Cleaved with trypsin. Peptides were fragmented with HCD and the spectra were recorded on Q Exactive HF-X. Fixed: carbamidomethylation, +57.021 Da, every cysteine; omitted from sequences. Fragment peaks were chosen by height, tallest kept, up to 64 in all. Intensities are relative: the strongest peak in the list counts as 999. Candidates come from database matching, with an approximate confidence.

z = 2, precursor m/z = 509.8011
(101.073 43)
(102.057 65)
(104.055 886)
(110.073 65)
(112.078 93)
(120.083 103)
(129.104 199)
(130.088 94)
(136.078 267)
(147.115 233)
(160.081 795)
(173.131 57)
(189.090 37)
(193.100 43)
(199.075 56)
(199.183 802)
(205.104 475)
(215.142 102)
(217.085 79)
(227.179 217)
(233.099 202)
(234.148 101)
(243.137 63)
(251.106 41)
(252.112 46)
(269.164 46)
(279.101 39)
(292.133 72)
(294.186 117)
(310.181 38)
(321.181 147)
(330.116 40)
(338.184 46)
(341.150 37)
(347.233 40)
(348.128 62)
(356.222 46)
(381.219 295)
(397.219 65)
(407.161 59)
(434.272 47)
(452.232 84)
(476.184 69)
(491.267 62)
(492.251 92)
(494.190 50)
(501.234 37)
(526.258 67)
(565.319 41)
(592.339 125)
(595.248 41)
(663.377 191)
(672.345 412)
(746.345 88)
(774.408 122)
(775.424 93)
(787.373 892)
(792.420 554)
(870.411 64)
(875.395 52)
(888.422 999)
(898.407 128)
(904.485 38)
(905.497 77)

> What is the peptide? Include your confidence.
- LIEAGTISSK (0.99)

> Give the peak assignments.
102.057 = imm(E) | 129.104 = y1-H2O | 130.088 = y1-NH3 | 147.115 = y1 | 199.183 = a2 | 227.179 = b2 | 234.148 = y2 | 321.181 = y3 | 356.222 = b3 | 592.339 = y6 | 663.377 = y7 | 774.408 = y8-H2O | 792.420 = y8
Looks chimeric with: MTDYQSFK (2+), giving 233.099 = b2 | 294.186 = y2 | 348.128 = b3 | 381.219 = y3 | 672.345 = y5 | 787.373 = y6 | 888.422 = y7